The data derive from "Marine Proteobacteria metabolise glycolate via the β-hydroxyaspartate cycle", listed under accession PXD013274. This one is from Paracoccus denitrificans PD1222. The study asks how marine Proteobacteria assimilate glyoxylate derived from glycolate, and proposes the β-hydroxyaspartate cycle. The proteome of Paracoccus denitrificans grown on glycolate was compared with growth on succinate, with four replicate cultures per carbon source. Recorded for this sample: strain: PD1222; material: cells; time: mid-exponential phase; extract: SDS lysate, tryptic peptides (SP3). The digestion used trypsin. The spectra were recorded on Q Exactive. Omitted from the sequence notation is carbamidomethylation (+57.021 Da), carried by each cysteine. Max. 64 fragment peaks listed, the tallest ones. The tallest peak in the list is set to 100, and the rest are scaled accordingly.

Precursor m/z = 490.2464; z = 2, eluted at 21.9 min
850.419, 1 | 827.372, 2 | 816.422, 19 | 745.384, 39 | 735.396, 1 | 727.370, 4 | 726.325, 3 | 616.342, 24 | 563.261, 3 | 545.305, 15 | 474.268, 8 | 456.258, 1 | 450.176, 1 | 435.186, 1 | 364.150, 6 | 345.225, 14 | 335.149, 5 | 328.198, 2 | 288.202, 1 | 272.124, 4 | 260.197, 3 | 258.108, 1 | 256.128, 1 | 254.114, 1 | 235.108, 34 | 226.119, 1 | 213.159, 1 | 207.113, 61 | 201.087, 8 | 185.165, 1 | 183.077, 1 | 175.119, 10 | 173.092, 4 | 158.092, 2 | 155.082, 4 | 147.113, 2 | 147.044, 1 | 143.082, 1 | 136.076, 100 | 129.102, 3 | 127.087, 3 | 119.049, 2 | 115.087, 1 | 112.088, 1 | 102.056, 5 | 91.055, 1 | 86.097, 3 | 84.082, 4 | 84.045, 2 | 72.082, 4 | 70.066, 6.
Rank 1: YAEAAEGLR, 99%
Modified residues: none
Precursor mass error: +1.2 ppm
Intensity explained: 87%
Bond coverage: 8 of 8
From protein: Glutamate--tRNA ligase 1 (gltX1, A1B0F1)
Organism: Paracoccus denitrificans
Peak labels: 84.045 immonium E-H2O | 86.097 immonium L/I | 102.056 immonium E | 112.088 immonium R-NH3 | 115.087 internal AA-CO | 136.076 immonium Y | 143.082 internal AA | 158.092 y1-NH3 | 173.092 internal AE-CO | 175.119 y1 | 183.077 internal AE-H2O | 201.087 internal AE | 207.113 a2 | 235.108 b2 | 254.114 internal AEA-H2O | 258.108 internal AEG | 272.124 internal AEA | 288.202 y2 | 328.198 y3-NH3 | 345.225 y3 | 364.150 b3 | 435.186 b4 | 456.258 y4-H2O | 474.268 y4 | 545.305 y5 | 616.342 y6 | 727.370 y7-H2O | 745.384 y7 | 816.422 y8
Apparently also in the isolation window: GPTYIDCR (2+, m/z 491.23): 155.082 b2 | 256.128 b3 | 335.149 y2 | 450.176 y3 | 563.261 y4 | 726.325 y5 | 827.372 y6